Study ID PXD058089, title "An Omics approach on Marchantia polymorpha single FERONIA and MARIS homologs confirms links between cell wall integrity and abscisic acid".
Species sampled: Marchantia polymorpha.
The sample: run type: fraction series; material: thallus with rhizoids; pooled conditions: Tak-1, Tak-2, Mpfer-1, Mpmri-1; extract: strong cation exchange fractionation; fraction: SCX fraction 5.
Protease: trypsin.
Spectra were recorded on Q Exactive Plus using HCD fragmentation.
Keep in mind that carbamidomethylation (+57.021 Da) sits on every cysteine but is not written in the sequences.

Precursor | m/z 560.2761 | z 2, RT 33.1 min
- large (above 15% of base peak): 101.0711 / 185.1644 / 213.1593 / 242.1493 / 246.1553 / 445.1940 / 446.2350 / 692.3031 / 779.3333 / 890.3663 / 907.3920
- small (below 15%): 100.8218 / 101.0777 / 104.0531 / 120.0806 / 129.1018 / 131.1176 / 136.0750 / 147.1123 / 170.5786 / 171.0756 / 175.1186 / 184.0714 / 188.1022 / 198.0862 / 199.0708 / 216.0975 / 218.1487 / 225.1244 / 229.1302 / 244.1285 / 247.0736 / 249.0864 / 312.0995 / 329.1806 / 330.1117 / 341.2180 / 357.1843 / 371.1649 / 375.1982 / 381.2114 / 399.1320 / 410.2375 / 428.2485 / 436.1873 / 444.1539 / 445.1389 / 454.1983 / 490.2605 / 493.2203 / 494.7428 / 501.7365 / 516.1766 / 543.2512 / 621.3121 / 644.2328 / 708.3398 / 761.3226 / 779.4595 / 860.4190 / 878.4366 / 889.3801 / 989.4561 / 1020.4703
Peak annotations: immonium Q (101.0711), immonium M (104.0531), y1 (175.1186), a2 (185.1644), internal QS-28 (188.1022), internal QS-18 (198.0862), b2 (213.1593), internal QS (216.0975), y2-17 (229.1302), internal LQ (242.1493), y2 (246.1553), internal MD (247.0736), internal LQS (329.1806), b3 (341.2180), y3-18 (357.1843), y3 (375.1982), b4-18 (410.2375), b4 (428.2485), y8-18^2+ (445.1940), y4 (446.2350), y8^2+ (454.1983), y9-18^2+ (501.7365), y5-18 (543.2512), y6 (692.3031), y7-18 (761.3226), y7 (779.3333), y8-18 (889.3801), y8-17 (890.3663), y8 (907.3920), y9 (1020.4703)
Best candidate: VLQSMDAEAR
How sure: 99%
Modifications: none
Molecular formula: C45H78N14O17S
Monoisotopic mass: 1118.5390 Da
Measured neutral mass: 1118.538 Da
Order not shown by the fragments: M5-D6